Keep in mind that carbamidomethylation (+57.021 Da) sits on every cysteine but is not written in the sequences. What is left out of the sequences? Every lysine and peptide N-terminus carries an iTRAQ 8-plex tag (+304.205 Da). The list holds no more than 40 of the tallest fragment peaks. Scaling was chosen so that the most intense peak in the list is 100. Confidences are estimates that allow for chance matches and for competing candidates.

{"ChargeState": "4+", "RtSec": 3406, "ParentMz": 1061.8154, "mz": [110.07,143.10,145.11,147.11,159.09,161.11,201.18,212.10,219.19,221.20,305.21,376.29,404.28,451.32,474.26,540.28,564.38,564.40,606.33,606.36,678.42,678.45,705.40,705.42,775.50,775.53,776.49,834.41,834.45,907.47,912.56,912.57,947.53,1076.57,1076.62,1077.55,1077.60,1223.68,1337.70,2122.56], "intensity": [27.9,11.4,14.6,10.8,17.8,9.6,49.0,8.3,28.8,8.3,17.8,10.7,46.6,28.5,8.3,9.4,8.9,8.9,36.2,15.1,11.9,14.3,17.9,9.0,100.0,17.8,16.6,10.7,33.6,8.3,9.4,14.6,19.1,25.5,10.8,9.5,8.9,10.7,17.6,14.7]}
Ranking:
1. VSDVELEFLTESDKIDDEAAMSLWHPNLK: 90%
PTMs: only the fixed ones | Formula: C168[13C]21H299N44[15N]3O60S | Precursor mass error: +4.7 ppm | Cleavages seen: 12 of 28 | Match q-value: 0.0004 | Taxon: Arachis hypogaea | Observed mass: 4243.232 Da
Interpreted peaks: y4 (775.50), b1 (404.28), b3 (606.33), b5 (834.45), y1 (451.32), imm(H) (110.07), b7 (1076.57), b6 (947.53), imm(W) (159.09), whole tag (305.21), y7^2+ (606.36), y3 (678.45), a1 (376.29), y5 (912.56), b4 (705.42), y2 (564.40)

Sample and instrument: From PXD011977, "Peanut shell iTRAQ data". The material is from Arachis hypogaea. Sample conditions: run type: fraction series; material: shell; extract: high-pH reversed-phase peptide fraction; itraq channels: mixed treatment conditions. Digest: trypsin. The peptides were measured on TripleTOF 5600.